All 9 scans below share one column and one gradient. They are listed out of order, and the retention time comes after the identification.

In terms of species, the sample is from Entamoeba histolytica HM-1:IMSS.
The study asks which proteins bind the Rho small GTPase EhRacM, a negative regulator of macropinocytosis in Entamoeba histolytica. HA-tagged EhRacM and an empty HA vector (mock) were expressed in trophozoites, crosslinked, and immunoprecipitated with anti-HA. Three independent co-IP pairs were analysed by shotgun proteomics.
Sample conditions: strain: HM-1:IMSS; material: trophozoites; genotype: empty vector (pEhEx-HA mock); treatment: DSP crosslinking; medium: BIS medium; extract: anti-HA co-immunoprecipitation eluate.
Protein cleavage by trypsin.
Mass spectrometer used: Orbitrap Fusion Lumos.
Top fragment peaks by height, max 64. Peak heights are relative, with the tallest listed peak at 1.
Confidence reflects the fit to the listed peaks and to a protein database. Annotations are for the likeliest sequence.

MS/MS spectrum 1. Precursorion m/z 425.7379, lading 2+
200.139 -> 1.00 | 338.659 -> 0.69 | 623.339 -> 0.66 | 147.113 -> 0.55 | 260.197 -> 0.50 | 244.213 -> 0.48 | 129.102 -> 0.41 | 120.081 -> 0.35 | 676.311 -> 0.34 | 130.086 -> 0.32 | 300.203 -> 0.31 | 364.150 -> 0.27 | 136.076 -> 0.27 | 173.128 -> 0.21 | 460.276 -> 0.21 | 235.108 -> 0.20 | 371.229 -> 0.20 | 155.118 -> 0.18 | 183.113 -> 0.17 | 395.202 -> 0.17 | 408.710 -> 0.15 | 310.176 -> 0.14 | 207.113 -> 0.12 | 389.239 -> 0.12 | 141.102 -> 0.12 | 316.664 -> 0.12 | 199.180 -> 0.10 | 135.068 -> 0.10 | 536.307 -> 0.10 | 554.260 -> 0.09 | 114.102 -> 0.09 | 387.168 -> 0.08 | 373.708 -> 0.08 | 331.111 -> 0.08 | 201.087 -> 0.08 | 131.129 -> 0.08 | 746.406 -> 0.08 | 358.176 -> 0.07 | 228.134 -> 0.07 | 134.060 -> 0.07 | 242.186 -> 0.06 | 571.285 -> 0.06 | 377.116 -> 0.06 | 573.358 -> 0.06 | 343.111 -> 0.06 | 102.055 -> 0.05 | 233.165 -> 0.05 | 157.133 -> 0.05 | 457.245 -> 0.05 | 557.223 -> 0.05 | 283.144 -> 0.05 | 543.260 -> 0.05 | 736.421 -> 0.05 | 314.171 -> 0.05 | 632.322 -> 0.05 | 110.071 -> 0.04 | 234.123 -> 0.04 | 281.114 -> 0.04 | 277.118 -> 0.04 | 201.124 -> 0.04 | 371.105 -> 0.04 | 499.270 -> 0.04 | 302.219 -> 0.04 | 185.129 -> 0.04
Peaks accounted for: 102.06 E immonium | 120.08 F immonium | 129.10 y1-H2O | 130.09 y1-NH3 | 147.11 y1 | 200.14 a2 | 228.13 b2 | 242.19 y2-H2O | 260.20 y2 | 364.15 int SFE | 371.23 y3-H2O | 389.24 y3 | 536.31 y4 | 623.34 y5 | 736.42 y6
Putative peptide: NISFELK
Match confidence: 99%
RT: 56.9 min

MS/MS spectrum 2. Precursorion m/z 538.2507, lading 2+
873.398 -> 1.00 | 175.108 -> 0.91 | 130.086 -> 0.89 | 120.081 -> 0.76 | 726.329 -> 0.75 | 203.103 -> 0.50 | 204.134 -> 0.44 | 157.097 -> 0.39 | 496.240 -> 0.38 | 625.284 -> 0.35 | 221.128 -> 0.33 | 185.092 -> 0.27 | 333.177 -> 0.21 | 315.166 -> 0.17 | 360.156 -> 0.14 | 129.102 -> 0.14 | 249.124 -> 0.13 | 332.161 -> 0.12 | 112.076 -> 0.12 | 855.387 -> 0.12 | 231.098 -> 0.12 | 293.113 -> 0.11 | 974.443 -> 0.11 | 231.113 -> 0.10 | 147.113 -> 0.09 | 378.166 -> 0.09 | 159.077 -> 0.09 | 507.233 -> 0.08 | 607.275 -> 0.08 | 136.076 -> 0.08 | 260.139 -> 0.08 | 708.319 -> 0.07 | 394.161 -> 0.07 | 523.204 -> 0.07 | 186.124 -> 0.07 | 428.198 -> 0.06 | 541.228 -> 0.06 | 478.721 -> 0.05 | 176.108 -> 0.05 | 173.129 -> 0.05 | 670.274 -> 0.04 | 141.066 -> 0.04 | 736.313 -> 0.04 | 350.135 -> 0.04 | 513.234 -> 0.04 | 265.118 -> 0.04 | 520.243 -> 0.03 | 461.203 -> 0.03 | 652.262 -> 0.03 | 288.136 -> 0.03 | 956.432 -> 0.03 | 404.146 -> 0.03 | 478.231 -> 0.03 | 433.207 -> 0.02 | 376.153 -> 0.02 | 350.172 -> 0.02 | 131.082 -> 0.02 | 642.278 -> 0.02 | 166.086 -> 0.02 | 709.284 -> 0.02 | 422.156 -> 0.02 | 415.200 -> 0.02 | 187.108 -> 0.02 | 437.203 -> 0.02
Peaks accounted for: 120.08 F immonium | 129.10 y1-H2O | 130.09 y1-NH3 | 136.08 Y immonium | 147.11 y1 | 175.11 a2 | 185.09 b2-H2O | 186.12 y2-H2O | 187.11 y2-NH3 | 203.10 b2 | 204.13 y2 | 221.13 int TF-CO | 231.10 int TE | 231.11 int TF-H2O | 249.12 int TF | 265.12 int EY-CO | 293.11 int EY | 315.17 y3-H2O | 332.16 b3-H2O | 333.18 y3 | 350.14 int YEG | 350.17 b3 | 360.16 int FTE-H2O | 376.15 int TEY-H2O | 378.17 int FTE | 394.16 int TEY | 404.15 int EYE-H2O | 422.16 int EYE | 428.20 y7-H2O++ | 433.21 b4-H2O | 437.20 y7++ | 478.23 y4-H2O | 478.72 y8-H2O++ | 496.24 y4 | 523.20 int TEYE | 541.23 int FTEY | 607.28 y5-H2O | 625.28 y5 | 708.32 y6-H2O | 726.33 y6 | 855.39 y7-H2O | 873.40 y7 | 956.43 y8-H2O | 974.44 y8
Putative peptide: TTFTEYEGK
Match confidence: 99%
RT: 39.0 min

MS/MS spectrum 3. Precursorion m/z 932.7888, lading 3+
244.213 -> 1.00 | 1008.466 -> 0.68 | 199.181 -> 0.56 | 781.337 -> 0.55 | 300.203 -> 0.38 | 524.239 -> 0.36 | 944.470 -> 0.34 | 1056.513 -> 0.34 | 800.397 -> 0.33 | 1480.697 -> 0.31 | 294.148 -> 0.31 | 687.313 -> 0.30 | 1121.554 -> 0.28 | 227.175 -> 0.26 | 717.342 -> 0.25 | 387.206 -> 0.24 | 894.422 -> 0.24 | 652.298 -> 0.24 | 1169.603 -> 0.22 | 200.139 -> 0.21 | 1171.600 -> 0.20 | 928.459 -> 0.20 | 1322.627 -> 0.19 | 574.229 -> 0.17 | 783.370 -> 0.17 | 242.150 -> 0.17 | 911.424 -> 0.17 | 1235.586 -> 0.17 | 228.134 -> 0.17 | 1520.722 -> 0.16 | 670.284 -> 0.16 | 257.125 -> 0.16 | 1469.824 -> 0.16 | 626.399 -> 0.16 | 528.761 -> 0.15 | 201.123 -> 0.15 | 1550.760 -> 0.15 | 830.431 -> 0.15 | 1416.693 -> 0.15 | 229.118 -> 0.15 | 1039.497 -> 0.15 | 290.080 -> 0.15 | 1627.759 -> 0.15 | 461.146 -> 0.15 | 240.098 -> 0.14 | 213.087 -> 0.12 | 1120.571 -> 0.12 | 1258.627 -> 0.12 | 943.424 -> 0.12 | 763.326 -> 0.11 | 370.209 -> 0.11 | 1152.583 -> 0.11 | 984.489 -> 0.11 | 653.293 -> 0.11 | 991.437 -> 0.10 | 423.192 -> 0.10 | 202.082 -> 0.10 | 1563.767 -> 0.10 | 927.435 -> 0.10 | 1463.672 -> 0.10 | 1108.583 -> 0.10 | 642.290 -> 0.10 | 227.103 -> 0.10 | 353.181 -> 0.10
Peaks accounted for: 199.18 a2 | 200.14 int NI-CO | 202.08 int SN | 227.18 b2 | 228.13 int NI | 242.15 int IQ | 257.13 int QQ | 290.08 int C(+57.02)E | 294.15 y2 | 370.21 int IQQ | 387.21 b3 | 423.19 y3 | 461.15 int C(+57.02)EGN | 524.24 y4 | 652.30 y5 | 670.28 b6-NH3 | 687.31 b6 | 717.34 y6-CH4SO | 763.33 y6-H2O | 781.34 y6 | 783.37 b7-NH3 | 800.40 b7 | 830.43 y7-CH4SO | 894.42 y7 | 911.42 b8-NH3 | 928.46 b8 | 944.47 y8-CH4SO | 991.44 y8-NH3 | 1008.47 y8 | 1039.50 b9-NH3 | 1056.51 b9 | 1121.55 y9 | 1169.60 b10 | 1171.60 y10-CH4SO | 1235.59 y10 | 1258.63 y11-CH4SO | 1322.63 y11 | 1416.69 y13-CH4SO | 1463.67 y13-NH3 | 1480.70 y13 | 1563.77 y14-CH4SO | 1627.76 y14
Putative peptide: LLC(+57.02)EGNIQQLFGTSNINIEQTEM(+15.99)K
Match confidence: 99%
RT: 78.0 min

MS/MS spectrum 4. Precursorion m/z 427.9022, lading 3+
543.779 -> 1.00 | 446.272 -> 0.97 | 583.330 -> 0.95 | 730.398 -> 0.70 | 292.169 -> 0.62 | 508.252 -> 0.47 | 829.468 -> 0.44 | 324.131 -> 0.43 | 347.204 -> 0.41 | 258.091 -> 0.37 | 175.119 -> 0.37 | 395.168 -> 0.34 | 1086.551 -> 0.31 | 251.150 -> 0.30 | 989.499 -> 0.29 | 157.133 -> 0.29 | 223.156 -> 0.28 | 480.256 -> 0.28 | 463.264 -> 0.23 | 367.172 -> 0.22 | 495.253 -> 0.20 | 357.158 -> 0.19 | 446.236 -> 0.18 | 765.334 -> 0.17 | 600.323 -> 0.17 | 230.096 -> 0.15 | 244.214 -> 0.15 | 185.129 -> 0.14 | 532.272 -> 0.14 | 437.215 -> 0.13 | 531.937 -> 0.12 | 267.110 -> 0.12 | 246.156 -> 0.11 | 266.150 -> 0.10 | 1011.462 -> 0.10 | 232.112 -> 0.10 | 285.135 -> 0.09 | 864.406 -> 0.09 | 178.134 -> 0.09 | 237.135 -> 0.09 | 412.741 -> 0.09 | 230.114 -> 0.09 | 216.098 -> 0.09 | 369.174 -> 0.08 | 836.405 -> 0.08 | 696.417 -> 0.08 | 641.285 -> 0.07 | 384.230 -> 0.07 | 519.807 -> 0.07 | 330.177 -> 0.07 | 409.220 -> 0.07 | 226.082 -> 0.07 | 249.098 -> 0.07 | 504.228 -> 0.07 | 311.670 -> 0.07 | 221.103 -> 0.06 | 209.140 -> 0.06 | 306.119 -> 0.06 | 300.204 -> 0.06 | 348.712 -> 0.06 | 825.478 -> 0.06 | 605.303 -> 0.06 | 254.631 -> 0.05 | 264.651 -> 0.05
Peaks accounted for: 175.12 y1 | 216.10 a2 | 226.08 b2-H2O | 230.11 int TGA | 292.17 y5++ | 348.71 y6++ | 384.23 y7++ | 409.22 int HGLT | 412.74 y8++ | 446.27 y4 | 463.26 y9++ | 495.25 b10-NH3++ | 519.81 y10++ | 583.33 y5 | 696.42 y6 | 989.50 b10-NH3
Putative peptide: NELTGALHGLTR
Match confidence: 99%
Another precursor seems to contribute: IAGEHLPC(+57.02)VFHVTAR, 4+, precursor 427.48. Ions: 185.13 b2 | 246.16 y2 | 347.20 y3 | 508.25 b5 | 730.40 y6 | 829.47 y7 | 1086.55 y9
RT: 55.2 min

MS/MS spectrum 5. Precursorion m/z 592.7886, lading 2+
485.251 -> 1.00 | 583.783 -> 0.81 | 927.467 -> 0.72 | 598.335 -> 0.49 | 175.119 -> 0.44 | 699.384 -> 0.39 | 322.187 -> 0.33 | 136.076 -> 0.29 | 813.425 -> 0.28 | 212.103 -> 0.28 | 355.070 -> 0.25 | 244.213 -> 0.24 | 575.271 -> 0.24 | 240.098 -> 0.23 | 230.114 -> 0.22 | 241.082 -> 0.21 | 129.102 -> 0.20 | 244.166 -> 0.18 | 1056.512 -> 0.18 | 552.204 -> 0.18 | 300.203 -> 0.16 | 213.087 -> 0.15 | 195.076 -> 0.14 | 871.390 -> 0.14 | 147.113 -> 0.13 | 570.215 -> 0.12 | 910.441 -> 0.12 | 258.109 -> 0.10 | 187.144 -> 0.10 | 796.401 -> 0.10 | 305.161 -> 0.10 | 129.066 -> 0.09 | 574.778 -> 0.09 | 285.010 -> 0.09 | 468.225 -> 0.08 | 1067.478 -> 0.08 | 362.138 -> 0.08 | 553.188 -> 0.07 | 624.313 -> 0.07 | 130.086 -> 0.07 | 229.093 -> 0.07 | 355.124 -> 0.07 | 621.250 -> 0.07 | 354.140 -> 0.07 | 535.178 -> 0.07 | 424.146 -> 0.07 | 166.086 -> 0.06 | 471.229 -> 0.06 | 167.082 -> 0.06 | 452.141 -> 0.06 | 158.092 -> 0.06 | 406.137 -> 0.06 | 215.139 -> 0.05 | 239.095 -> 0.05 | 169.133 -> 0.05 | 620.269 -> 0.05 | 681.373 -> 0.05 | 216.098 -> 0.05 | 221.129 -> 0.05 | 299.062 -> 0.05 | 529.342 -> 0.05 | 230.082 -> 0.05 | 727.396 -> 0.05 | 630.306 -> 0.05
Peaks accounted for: 136.08 Y immonium | 158.09 y1-NH3 | 175.12 y1 | 187.14 int TI-CO | 215.14 int TI | 216.10 int NT | 229.09 int NN | 230.11 a2 | 240.10 b2-H2O | 241.08 b2-NH3 | 258.11 b2 | 305.16 y2-NH3 | 322.19 y2 | 354.14 b3-H2O | 355.12 b3-NH3 | 468.23 y3-NH3 | 485.25 y3 | 570.22 b5-NH3 | 583.78 prec-H2O++ | 598.34 y4 | 681.37 y5-H2O | 699.38 y5 | 796.40 y6-NH3 | 813.43 y6 | 910.44 y7-NH3 | 927.47 y7 | 1056.51 y8
Putative peptide: QENNTIYFR
Match confidence: 99%
RT: 46.4 min

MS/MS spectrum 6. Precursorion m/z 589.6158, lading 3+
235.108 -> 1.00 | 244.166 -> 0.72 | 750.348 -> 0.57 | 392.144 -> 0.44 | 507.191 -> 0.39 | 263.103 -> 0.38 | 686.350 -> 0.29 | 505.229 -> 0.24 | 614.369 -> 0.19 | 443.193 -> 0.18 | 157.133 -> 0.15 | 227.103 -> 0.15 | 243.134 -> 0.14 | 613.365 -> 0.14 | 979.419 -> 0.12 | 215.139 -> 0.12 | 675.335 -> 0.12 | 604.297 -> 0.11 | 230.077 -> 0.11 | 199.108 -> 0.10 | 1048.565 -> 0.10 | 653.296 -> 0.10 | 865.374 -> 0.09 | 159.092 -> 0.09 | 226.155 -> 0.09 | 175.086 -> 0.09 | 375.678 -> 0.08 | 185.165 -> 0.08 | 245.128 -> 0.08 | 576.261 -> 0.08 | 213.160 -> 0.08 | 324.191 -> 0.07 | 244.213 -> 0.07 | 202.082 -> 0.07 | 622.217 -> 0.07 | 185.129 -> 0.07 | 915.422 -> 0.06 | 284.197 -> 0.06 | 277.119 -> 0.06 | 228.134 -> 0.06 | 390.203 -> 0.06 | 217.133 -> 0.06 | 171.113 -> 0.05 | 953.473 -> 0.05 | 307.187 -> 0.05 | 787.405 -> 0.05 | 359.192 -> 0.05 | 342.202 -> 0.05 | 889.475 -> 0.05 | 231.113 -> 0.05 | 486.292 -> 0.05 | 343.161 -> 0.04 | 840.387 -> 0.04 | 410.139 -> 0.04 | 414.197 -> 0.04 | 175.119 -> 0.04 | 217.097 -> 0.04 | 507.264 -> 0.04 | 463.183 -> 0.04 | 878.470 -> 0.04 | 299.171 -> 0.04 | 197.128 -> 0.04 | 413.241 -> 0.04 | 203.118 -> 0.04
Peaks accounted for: 157.13 int AI-CO | 171.11 int VA | 185.13 int AI | 185.17 int LV-CO | 202.08 int ND-CO | 213.16 int LV | 215.14 int EL-CO | 217.13 int PF-CO | 226.16 y2-H2O | 228.13 int IN | 230.08 int ND | 235.11 a2 | 243.13 int EL | 244.17 y2 | 245.13 int PF | 263.10 b2 | 277.12 int FE | 284.20 int LVA | 299.17 int AIN | 324.19 int ELV-H2O | 342.20 int ELV | 343.16 int IND | 359.19 y3 | 375.68 y6++ | 390.20 int FEL | 392.14 b3 | 410.14 int FM(+15.99)D | 413.24 int ELVA | 414.20 int AIND | 505.23 b4 | 507.19 int DPFM(+15.99) | 604.30 b5 | 653.30 y5 | 675.34 b6 | 686.35 y6-CH4SO | 750.35 y6 | 865.37 y7 | 915.42 y8-CH4SO | 979.42 y8
Putative peptide: DFELVAINDPFM(+15.99)DPK
Match confidence: 99%
RT: 81.9 min

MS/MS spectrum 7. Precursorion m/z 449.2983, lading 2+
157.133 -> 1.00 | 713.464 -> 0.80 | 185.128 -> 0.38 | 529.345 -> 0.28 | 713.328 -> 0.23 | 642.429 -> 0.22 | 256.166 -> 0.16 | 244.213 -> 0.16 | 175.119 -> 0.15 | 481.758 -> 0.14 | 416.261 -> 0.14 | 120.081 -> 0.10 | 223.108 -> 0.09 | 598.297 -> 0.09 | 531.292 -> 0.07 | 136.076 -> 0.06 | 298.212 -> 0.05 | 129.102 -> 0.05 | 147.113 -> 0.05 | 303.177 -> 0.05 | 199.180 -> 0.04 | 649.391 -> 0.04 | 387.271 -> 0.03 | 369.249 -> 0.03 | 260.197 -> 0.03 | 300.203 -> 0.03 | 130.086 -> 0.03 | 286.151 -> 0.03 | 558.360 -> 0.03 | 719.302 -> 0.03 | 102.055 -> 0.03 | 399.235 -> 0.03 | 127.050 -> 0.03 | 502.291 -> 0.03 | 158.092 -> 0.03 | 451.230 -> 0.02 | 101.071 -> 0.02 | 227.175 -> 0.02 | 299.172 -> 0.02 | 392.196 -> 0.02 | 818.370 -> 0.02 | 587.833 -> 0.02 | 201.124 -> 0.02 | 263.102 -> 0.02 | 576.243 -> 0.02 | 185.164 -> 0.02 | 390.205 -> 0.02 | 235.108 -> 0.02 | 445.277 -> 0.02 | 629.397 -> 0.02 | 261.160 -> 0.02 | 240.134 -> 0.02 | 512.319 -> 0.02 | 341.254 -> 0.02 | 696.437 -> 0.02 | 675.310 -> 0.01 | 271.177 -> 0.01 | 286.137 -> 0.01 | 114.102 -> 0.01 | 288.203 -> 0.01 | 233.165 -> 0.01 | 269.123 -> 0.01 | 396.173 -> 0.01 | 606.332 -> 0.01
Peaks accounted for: 101.07 Q immonium | 157.13 a2 | 158.09 y1-NH3 | 175.12 y1 | 185.13 b2 | 199.18 int LL-CO | 227.18 int LL | 256.17 b3 | 286.15 y2-NH3 | 298.21 int IAL | 303.18 y2 | 341.25 a4 | 369.25 b4 | 399.24 y3-NH3 | 416.26 y3 | 512.32 y4-NH3 | 529.35 y4 | 642.43 y5 | 696.44 y6-NH3 | 713.46 y6
Putative peptide: AIALLLQR
Match confidence: 99%
RT: 62.7 min

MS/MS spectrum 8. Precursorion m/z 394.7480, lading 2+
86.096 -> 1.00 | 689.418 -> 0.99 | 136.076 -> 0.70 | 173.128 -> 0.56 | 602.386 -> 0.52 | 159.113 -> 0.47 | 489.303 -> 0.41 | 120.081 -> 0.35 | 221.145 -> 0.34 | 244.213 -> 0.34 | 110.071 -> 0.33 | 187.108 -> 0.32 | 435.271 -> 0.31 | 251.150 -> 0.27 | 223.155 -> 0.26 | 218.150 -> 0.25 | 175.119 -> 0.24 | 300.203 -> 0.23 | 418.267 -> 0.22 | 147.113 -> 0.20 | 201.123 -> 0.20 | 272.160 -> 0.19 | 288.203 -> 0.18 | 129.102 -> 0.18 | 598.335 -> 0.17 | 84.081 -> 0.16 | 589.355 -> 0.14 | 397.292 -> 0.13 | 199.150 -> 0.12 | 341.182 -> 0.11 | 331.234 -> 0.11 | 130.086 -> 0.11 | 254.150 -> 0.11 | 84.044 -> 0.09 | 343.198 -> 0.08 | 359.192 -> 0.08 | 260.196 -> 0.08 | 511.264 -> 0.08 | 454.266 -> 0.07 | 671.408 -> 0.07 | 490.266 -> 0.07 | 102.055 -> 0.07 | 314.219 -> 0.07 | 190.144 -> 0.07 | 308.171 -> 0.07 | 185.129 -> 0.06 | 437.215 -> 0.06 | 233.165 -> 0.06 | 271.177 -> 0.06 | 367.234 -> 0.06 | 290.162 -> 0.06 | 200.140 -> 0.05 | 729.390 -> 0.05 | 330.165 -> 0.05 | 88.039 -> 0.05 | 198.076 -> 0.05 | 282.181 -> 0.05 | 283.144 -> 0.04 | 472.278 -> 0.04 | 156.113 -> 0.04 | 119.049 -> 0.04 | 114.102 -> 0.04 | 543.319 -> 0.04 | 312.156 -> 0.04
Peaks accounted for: 84.08 K-NH3 immonium | 86.10 L/I immonium | 129.10 y1-H2O | 130.09 y1-NH3 | 147.11 y1 | 159.11 a2 | 185.13 int LA | 187.11 b2 | 200.14 y2-H2O | 201.12 y2-NH3 | 218.15 y2 | 254.15 int SLA-H2O | 272.16 int SLA | 282.18 b3-H2O | 331.23 y3 | 343.20 int ASLA | 359.19 int SLAS | 418.27 y4 | 472.28 y5-NH3 | 489.30 y5 | 602.39 y6 | 671.41 y7-H2O | 689.42 y7
Putative peptide: VSLASLAK
Match confidence: 99%
RT: 49.6 min

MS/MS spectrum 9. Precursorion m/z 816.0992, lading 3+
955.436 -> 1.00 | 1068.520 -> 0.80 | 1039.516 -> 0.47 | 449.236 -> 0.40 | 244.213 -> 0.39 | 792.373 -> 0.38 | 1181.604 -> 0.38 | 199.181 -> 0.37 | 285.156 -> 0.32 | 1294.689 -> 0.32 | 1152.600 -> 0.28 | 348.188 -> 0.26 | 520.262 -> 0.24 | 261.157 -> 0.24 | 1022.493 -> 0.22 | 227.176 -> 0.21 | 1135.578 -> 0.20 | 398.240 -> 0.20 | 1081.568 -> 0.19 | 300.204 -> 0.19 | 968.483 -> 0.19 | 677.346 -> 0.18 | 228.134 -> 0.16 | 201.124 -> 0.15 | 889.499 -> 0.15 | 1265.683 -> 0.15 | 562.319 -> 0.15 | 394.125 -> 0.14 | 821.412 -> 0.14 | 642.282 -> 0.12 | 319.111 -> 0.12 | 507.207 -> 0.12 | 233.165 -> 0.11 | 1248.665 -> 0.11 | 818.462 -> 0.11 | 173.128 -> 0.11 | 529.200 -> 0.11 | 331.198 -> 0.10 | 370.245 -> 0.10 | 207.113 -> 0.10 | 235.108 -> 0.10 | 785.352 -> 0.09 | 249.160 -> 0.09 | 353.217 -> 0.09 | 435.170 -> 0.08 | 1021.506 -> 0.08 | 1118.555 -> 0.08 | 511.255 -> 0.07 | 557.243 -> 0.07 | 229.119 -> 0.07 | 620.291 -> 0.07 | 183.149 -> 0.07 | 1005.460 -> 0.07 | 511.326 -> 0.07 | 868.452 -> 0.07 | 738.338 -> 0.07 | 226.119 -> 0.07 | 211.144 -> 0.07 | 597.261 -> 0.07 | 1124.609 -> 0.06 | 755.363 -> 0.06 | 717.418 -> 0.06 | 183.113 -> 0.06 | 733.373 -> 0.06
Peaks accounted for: 199.18 int II-CO | 201.12 int ID-CO | 227.18 int II | 228.13 b2 | 229.12 int ID | 261.16 y2 | 285.16 b3 | 348.19 y3 | 370.25 a4 | 394.13 int YDD | 398.24 b4 | 449.24 y4 | 507.21 int LYDD | 511.33 b5 | 562.32 y5 | 677.35 y6 | 792.37 y7 | 868.45 b8 | 955.44 y8 | 968.48 y17++ | 1021.51 b10-H2O | 1022.49 b10-NH3 | 1039.52 b10 | 1068.52 y9 | 1081.57 y19++ | 1124.61 a11 | 1135.58 b11-NH3 | 1152.60 b11 | 1181.60 y10 | 1248.67 b12-NH3 | 1265.68 b12 | 1294.69 y11
Putative peptide: INGIIDQNNGILILYDDITSNK
Match confidence: 99%
RT: 88.3 min